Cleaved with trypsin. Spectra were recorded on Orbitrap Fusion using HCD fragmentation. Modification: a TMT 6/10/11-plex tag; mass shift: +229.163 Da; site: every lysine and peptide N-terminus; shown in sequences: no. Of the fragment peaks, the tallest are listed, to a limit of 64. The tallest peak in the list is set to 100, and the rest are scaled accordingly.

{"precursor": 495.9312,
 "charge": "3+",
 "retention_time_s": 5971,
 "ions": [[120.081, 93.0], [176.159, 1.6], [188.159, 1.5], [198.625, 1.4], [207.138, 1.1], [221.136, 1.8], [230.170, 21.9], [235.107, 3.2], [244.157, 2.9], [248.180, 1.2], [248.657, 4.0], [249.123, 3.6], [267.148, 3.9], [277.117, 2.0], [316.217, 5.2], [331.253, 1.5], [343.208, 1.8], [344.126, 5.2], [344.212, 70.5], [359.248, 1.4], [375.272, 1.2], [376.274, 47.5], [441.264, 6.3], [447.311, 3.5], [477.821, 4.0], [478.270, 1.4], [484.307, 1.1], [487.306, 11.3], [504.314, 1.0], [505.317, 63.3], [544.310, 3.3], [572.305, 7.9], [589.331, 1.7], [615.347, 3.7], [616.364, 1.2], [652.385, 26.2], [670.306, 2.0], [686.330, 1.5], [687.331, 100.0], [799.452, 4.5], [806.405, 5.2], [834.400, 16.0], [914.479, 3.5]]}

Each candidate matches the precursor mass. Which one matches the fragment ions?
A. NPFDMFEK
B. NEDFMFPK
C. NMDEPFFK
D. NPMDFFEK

Which one? D, NPMDFFEK. Totals of matched b and y ions: 6 for A, 2 for B, 2 for C and 10 for D.

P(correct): 99%
Peak annotations: 120.081 -> F immonium, 230.170 -> whole tag, 244.157 -> y(2)-H2O++, 249.123 -> internal FE-CO, 277.117 -> internal FE, 316.217 -> a(1), 344.126 -> internal PMD, 344.212 -> b(1), 359.248 -> y(1)-NH3, 376.274 -> y(1), 441.264 -> b(2), 487.306 -> y(2)-H2O, 505.317 -> y(2), 544.310 -> a(3), 572.305 -> b(3), 652.385 -> y(3), 670.306 -> b(4)-NH3, 687.331 -> b(4), 799.452 -> y(4), 806.405 -> a(5), 834.400 -> b(5), 914.479 -> y(5)